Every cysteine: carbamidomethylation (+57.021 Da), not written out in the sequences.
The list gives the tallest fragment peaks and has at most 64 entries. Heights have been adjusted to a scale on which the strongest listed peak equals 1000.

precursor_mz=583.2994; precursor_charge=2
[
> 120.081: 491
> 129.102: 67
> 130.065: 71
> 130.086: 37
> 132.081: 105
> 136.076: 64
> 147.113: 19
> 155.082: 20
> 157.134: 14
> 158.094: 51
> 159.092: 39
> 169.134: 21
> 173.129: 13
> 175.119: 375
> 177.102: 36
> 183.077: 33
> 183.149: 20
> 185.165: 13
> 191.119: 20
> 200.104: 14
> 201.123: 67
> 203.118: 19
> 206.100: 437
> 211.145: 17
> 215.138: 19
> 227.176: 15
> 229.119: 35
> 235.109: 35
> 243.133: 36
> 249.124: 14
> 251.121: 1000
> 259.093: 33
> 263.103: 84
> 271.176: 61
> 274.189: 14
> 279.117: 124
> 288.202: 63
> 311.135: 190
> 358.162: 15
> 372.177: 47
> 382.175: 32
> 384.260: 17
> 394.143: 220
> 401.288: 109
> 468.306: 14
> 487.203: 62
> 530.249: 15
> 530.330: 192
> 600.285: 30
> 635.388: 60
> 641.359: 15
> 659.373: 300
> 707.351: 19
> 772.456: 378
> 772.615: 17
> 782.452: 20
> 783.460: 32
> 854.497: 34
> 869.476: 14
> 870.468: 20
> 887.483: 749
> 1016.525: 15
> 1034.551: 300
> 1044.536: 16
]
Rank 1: MFDLEELLR
Est. probability: 99%
Other contenders: none found
Modifications: none; Calculated monoisotopic mass: 1164.5849 Da; Precursor mass error: -0.6 ppm; Explained intensity: 75%; Backbone bonds with an ion: 8 of 8; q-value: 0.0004; Measured neutral mass: 1164.584 Da; Residues the ladder does not order: none
Peak labels:
[
> 120.081: 491 "imm. F"
> 129.102: 67 "?"
> 130.065: 71 "?"
> 130.086: 37 "?"
> 132.081: 105 "?"
> 136.076: 64 "?"
> 147.113: 19 "?"
> 155.082: 20 "?"
> 157.134: 14 "?"
> 158.094: 51 "y(1)-NH3"
> 159.092: 39 "?"
> 169.134: 21 "?"
> 173.129: 13 "?"
> 175.119: 375 "y(1)"
> 177.102: 36 "?"
> 183.077: 33 "?"
> 183.149: 20 "?"
> 185.165: 13 "?"
> 191.119: 20 "?"
> 200.104: 14 "?"
> 201.123: 67 "int. DL-CO"
> 203.118: 19 "?"
> 206.100: 437 "?"
> 211.145: 17 "?"
> 215.138: 19 "int. LE-CO"
> 227.176: 15 "int. LL"
> 229.119: 35 "int. DL"
> 235.109: 35 "int. FD-CO"
> 243.133: 36 "int. LE"
> 249.124: 14 "?"
> 251.121: 1000 "a(2)"
> 259.093: 33 "int. EE"
> 263.103: 84 "int. FD"
> 271.176: 61 "y(2)-NH3"
> 274.189: 14 "?"
> 279.117: 124 "b(2)"
> 288.202: 63 "y(2)"
> 311.135: 190 "?"
> 358.162: 15 "int. DLE"
> 372.177: 47 "int. LEE"
> 382.175: 32 "?"
> 384.260: 17 "y(3)-NH3"
> 394.143: 220 "b(3)"
> 401.288: 109 "y(3)"
> 468.306: 14 "?"
> 487.203: 62 "int. DLEE"
> 530.249: 15 "?"
> 530.330: 192 "y(4)"
> 600.285: 30 "?"
> 635.388: 60 "?"
> 641.359: 15 "y(5)-H2O"
> 659.373: 300 "y(5)"
> 707.351: 19 "?"
> 772.456: 378 "y(6)"
> 772.615: 17 "?"
> 782.452: 20 "?"
> 783.460: 32 "?"
> 854.497: 34 "?"
> 869.476: 14 "y(7)-H2O"
> 870.468: 20 "?"
> 887.483: 749 "y(7)"
> 1016.525: 15 "?"
> 1034.551: 300 "y(8)"
> 1044.536: 16 "?"
]

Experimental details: Enzyme: trypsin. Which instrument? Q Exactive.